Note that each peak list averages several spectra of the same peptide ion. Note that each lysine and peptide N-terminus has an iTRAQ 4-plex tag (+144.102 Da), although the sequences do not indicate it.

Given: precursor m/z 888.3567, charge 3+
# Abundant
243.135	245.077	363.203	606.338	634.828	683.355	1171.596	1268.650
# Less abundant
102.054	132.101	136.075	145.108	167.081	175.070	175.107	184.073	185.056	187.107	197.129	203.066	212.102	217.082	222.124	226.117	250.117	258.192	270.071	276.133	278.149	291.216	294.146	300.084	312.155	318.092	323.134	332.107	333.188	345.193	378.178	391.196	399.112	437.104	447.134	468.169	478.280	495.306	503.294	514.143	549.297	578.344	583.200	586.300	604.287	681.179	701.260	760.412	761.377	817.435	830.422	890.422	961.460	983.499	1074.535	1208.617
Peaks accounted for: 132.101 (y1); 258.192 (b1); 478.280 (b3); 606.338 (b4); 760.412 (b6); 817.435 (b7); 243.135 (y2-H2O); 983.499 (b9-H3PO4); 1208.617 (b11-H3PO4); 578.344 (a4); 212.102 (int(PGG)); 102.054 (Imm-E); 136.075 (Imm-Y); 145.108 (cleaved tag)
Peptide matches:
* LYGQPGGPS(+79.97)PQPSGDEDVDS(+79.97)DEL: 45%
* LYGQPGGPS(+79.97)PQPS(+79.97)GDEDVDSDEL: 40%

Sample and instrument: Species of origin: Plasmodium falciparum. The peptide ions were fragmented by HCD.